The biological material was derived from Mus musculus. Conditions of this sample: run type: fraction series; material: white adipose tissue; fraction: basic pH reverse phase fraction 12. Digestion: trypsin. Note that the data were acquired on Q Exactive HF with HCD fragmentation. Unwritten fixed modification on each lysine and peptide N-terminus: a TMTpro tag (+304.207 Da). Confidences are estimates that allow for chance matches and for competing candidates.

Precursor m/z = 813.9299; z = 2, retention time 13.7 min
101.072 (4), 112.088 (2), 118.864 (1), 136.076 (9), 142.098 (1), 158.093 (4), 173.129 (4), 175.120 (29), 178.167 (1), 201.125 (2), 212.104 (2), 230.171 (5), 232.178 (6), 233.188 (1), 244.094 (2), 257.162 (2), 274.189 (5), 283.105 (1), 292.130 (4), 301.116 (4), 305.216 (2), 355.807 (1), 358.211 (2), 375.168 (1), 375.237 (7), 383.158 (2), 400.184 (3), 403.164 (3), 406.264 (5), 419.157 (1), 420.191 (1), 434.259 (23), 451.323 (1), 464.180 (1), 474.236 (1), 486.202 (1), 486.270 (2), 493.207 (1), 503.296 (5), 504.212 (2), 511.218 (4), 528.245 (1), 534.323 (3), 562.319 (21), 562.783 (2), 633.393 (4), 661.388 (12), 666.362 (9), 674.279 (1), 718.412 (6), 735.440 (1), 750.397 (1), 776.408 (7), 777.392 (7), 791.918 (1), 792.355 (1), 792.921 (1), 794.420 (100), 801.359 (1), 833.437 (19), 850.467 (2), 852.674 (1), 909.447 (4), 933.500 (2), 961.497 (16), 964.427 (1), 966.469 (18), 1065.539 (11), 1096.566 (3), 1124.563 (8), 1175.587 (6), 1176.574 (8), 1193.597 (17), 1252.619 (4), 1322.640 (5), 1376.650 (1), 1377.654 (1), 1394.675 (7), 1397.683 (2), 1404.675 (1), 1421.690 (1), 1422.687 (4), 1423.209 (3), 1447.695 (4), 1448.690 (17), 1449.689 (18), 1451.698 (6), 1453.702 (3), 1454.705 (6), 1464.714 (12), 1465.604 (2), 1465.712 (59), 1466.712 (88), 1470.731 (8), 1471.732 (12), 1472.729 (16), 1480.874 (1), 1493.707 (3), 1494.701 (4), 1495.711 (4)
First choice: EQVGDQYQTVR (confidence 0.99)
PTMs: only the fixed ones
Calculated monoisotopic mass: 1625.8334 Da
Precursor error: +7.3 ppm
Explained intensity: 54%
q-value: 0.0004
Taxon: Mus musculus
Observed mass: 1625.845 Da
Peak annotations:
794.42	y_6
175.12	y_1
434.26	b_1
562.32	b_2
833.44	b_5
966.47	y_8
1193.60	y_10
961.50	b_6
661.39	b_3
1065.54	y_9
666.36	y_5
136.08	imm(Y)
1176.57	y_10-17
1124.56	b_7
777.39	y_6-17
776.41	y_6-18
375.24	y_3
718.41	b_4
1175.59	y_10-18
406.26	a_1
274.19	y_2
503.30	y_4
101.07	imm(Q)
909.45	y_7
292.13	int QY
158.09	y_1-17
1252.62	b_8
301.12	int GDQ
633.39	a_3
173.13	int TV-28
534.32	a_2
400.18	int QVGD
1096.57	a_7
486.27	y_4-17
358.21	y_3-17
305.22	tag ion
257.16	y_2-17
244.09	int DQ
933.50	a_6
201.13	int TV
112.09	imm(R-17)
420.19	int QYQ
464.18	int GDQY